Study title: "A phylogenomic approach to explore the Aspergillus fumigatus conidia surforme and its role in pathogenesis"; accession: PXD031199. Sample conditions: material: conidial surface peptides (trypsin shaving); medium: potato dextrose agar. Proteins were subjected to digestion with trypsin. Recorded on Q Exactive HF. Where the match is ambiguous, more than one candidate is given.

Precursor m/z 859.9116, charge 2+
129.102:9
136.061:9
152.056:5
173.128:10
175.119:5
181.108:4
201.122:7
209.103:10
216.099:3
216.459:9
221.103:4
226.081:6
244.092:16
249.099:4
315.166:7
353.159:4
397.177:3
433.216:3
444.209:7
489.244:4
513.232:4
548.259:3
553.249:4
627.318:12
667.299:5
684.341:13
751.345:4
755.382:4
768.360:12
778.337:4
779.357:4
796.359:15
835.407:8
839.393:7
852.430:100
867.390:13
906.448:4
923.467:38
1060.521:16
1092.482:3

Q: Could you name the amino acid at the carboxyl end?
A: Arginine (R).

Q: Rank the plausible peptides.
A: SLNESQHAPAGPPSNGR, probability 0.99

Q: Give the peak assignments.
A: 173.13 (a2) | 175.12 (y1) | 181.11 (HA-CO internal) | 201.12 (b2) | 209.10 (HA internal) | 216.10 (SQ internal) | 226.08 (NE-H2O internal) | 244.09 (NE internal) | 315.17 (b3) | 353.16 (SQH internal) | 433.22 (y4) | 444.21 (b4) | 513.23 (b5-H2O) | 627.32 (y6) | 684.34 (y7) | 751.35 (y15-NH3++) | 755.38 (y8) | 768.36 (a7) | 778.34 (b7-H2O) | 796.36 (b7) | 835.41 (y9-NH3) | 839.39 (a8) | 852.43 (y9) | 867.39 (b8) | 906.45 (y10-NH3) | 923.47 (y10) | 1060.52 (y11)

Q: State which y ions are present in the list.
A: y1, y4, y6, y7, y8, y9, y10 and y11.

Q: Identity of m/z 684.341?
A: You are looking at y7 at m/z 684.341, which corresponds to the last 7 residues (GPPSNGR), charge 1+.